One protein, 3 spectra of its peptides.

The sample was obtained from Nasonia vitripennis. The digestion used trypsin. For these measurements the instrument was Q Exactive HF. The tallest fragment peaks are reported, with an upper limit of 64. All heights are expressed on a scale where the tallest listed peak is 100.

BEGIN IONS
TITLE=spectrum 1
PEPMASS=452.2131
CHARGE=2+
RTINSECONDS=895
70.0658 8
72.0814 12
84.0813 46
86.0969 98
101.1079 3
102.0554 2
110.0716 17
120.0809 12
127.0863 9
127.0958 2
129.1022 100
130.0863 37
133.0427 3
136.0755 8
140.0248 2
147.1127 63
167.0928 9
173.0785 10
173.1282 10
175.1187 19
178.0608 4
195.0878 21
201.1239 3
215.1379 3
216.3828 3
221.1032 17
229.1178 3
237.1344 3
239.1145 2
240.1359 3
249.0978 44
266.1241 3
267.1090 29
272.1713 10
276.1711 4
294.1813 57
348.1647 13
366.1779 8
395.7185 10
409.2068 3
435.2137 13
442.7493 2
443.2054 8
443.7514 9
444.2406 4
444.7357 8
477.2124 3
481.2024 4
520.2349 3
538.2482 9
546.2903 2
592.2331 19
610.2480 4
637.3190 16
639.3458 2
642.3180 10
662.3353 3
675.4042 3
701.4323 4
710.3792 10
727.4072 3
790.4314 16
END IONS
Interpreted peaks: 147.1127 -> y(1)+, 294.1813 -> y(2)+, 409.2068 -> y(3)+, 538.2482 -> y(4)+, 637.3190 -> y(5)+, 267.1090 -> b(2)+, 366.1779 -> b(3)+, 610.2480 -> b(5)+, 129.1022 -> y(1)-H2O+, 130.0863 -> y(1)-NH3+, 276.1711 -> y(2)-H2O+, 520.2349 -> y(4)-H2O+, 249.0978 -> b(2)-H2O+, 348.1647 -> b(3)-H2O+, 477.2124 -> b(4)-H2O+, 592.2331 -> b(5)-H2O+, 102.0554 -> a(1)+, 239.1145 -> a(2)+, 443.2054 -> prec-H2O++, 201.1239 -> internal VE-CO, 229.1178 -> internal VE, 237.1344 -> internal HV, 481.2024 -> internal HVED, 72.0814 -> V immonium, 84.0813 -> K-NH3 immonium, 101.1079 -> K immonium, 110.0716 -> H immonium, 120.0809 -> F immonium
Suggested sequence: EHVEDFK
Confidence: 99%

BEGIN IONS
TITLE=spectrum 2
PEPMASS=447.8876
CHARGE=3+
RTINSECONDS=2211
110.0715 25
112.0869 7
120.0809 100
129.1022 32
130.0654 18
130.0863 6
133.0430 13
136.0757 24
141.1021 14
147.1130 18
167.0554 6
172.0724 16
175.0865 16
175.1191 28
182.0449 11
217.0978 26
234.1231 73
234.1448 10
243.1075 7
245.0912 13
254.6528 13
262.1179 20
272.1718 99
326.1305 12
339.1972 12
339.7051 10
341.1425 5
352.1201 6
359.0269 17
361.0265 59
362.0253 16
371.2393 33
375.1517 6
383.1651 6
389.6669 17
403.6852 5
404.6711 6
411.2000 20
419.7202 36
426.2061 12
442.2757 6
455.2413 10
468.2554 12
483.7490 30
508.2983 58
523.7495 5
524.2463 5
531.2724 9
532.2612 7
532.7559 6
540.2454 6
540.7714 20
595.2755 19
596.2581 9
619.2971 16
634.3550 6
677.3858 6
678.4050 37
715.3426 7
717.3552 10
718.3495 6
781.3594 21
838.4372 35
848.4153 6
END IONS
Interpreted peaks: 175.1191 -> y(1)+, 272.1718 -> y(2)+, 371.2393 -> y(3)+, 508.2983 -> y(4)+, 254.6528 -> y(4)++, 678.4050 -> y(6)+, 339.7051 -> y(6)++, 838.4372 -> y(7)+, 419.7202 -> y(7)++, 455.2413 -> y(8)++, 483.7490 -> y(9)++, 540.7714 -> y(10)++, 262.1179 -> b(2)+, 532.2612 -> y(10)-NH3++, 245.0912 -> b(2)-NH3+, 234.1231 -> a(2)+, 172.0724 -> internal NG, 243.1075 -> internal NGA, 110.0715 -> H immonium, 112.0869 -> R-NH3 immonium, 120.0809 -> F immonium, 133.0430 -> C(cam) immonium
Suggested sequence: NFNGAC(cam)GIHVPR
Confidence: 99%

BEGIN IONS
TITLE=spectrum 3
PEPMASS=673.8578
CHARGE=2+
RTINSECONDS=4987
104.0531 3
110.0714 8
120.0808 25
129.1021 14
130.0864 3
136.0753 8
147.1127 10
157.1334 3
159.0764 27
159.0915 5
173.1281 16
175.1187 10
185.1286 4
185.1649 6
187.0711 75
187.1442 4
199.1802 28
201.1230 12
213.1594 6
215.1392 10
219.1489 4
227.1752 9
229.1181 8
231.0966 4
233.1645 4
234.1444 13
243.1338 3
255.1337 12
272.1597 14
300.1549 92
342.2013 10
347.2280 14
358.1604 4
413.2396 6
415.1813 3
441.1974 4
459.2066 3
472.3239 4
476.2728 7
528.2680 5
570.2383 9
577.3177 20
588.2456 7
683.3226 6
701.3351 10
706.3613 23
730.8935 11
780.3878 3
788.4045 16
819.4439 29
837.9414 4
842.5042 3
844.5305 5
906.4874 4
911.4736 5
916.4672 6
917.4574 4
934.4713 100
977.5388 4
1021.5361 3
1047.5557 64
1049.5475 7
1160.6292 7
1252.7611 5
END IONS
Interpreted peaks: 147.1127 -> y(1)+, 234.1444 -> y(2)+, 347.2280 -> y(3)+, 476.2728 -> y(4)+, 577.3177 -> y(5)+, 706.3613 -> y(6)+, 819.4439 -> y(7)+, 934.4713 -> y(8)+, 1047.5557 -> y(9)+, 1160.6292 -> y(10)+, 187.0711 -> b(2)+, 300.1549 -> b(3)+, 413.2396 -> b(4)+, 528.2680 -> b(5)+, 129.1021 -> y(1)-H2O+, 130.0864 -> y(1)-NH3+, 916.4672 -> y(8)-H2O+, 159.0764 -> a(2)+, 272.1597 -> a(3)+, 157.1334 -> internal AL-CO, 173.1281 -> internal LS-CO, 185.1286 -> internal AL, 199.1802 -> internal LI-CO, 201.1230 -> internal LS, 215.1392 -> internal LE-CO, 227.1752 -> internal LI, 229.1181 -> internal ID, 231.0966 -> internal ET, 243.1338 -> internal LE, 342.2013 -> internal LID, 358.1604 -> internal DLE, 459.2066 -> internal DLET
Suggested sequence: DALIDLETELSK
Confidence: 99%

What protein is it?
UTP--glucose-1-phosphate uridylyltransferase (100122586, A0A7M7GF71).

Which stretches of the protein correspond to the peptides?
DALIDLETELSK (30-41), EHVEDFK (315-321), NFNGACGIHVPR (380-391).

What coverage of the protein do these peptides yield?
31 of 511 residues (6%).